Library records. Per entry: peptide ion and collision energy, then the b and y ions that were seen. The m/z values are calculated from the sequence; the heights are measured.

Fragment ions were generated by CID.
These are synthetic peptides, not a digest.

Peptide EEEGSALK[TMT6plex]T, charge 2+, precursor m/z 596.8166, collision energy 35
259.0925 5 b2
331.2259 1 y4++
388.1351 6 b3
403.2527 2 y6++
445.1565 16 b4
467.7740 17 y7++
477.3234 77 y2
532.1885 10 b5
537.2875 100 b8++
590.4075 40 y3
603.2256 2 b6
661.4446 22 y4
716.3098 19 b7
748.4766 6 y5
805.4981 12 y6
934.5406 7 y7

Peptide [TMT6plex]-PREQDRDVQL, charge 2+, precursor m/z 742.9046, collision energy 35
373.1956 2 y6++
428.2297 3 b5++
437.2249 1 y7++
474.2558 1 y4
483.3241 4 b2
501.7462 2 y8++
506.2803 39 b6++
563.7938 100 b7++
612.3667 15 b3
613.3279 15 b8++
630.3569 49 y5
677.3572 43 b9++
855.4522 35 b5
873.4424 3 y7
1002.4850 2 y8
1011.5533 2 b6

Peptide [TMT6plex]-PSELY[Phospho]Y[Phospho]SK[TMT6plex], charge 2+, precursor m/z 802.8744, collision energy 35
327.2230 3 b1
376.2757 58 y1
414.2550 45 b2
463.3078 22 y2
475.1872 3 y4++
543.2976 100 b3
596.2505 2 y6++
639.7665 4 y7++
656.3817 47 b4
706.3374 28 y3
899.4113 21 b5
949.3671 45 y4
1062.4512 91 y5
1142.4409 19 b6
1191.4938 2 y6
1229.4730 21 b7
1278.5258 24 y7

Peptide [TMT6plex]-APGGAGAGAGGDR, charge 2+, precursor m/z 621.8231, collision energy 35
301.2073 35 b1
302.1459 4 y7++
330.6566 2 y8++
398.2601 1 b2
404.1888 1 y4
423.1967 3 y11++
455.2816 2 b3
471.7230 10 y12++
475.2259 1 y5
512.3030 2 b4
532.2474 4 y6
583.3401 8 b5
603.2845 14 y7
640.3616 5 b6
660.3060 6 y8
711.3987 6 b7
731.3431 2 y9
768.4202 10 b8
788.3646 3 y10
839.4573 8 b9
845.3860 6 y11
896.4788 3 b10
942.4388 100 y12
953.5002 2 b11
1068.5271 21 b12

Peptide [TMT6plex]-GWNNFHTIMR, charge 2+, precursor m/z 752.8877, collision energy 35
287.1917 15 b1
306.1594 11 y2
402.7129 3 y6++
419.2435 8 y3
459.7343 5 y7++
473.2710 26 b2
493.2457 44 b6++
516.7558 3 y8++
520.2912 36 y4
543.7695 100 b7++
587.3139 33 b3
600.3116 41 b8++
609.7955 5 y9++
657.3501 52 y5
665.8318 44 b9++
701.3568 67 b4
804.4185 38 y6
848.4252 87 b5
918.4614 28 y7
985.4842 43 b6
1032.5044 54 y8
1086.5319 21 b7
1199.6160 18 b8
1218.5836 26 y9
1330.6564 56 b9

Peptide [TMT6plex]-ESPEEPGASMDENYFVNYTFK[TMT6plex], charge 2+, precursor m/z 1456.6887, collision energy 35
446.2448 9 b2
523.3442 15 y2
543.2976 2 b3
624.3918 19 y3
672.3402 31 b4
787.4551 22 y4
801.3828 100 b5
898.4355 5 b6
900.4293 4 y12++
901.4981 39 y5
955.4570 8 b7
1000.5665 23 y6
1007.9745 2 y15++
1026.4941 21 b8
1056.5010 25 y16++
1113.5261 8 b9
1147.6349 31 y7
1234.0699 5 y19++
1244.5667 11 b10
1277.5859 7 y20++
1310.6982 16 y8
1359.5936 58 b11
1424.7412 31 y9
1488.6362 10 b12
1553.7838 57 y10
1602.6791 11 b13
1668.8107 13 y11
1765.7424 17 b14
1799.8512 12 y12
1886.8832 17 y13
1912.8108 18 b15
1957.9203 7 y14

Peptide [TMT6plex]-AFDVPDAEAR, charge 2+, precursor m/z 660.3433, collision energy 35
246.1561 20 y2
301.2073 6 b1
375.1987 1 y3
446.2358 57 y4
448.2757 4 b2
561.2627 3 y5
563.3027 100 b3
662.3711 2 b4
757.3839 64 y7
759.4238 1 b5
872.4108 5 y8
874.4508 56 b6
945.4879 4 b7
1019.4792 9 y9
1074.5305 24 b8
1145.5676 6 b9

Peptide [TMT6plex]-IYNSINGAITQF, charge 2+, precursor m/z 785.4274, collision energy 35
294.1448 7 y2
343.2543 14 b1
395.1925 36 y3
506.3176 7 b2
508.2766 14 y4
579.3137 14 y5
620.3605 43 b3
636.3351 29 y6
707.3926 21 b4
750.3781 29 y7
820.4766 29 b5
934.5195 21 b6
1062.5781 50 b8
1175.6622 100 b9
1227.6005 7 y11
1276.7098 21 b10

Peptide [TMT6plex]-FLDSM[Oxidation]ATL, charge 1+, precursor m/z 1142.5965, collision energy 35
377.2386 8 b1
490.3227 13 b2
605.3496 100 b3
692.3817 22 b4
766.3651 1 y7
839.4171 21 b5
910.4542 31 b6
1011.5018 39 b7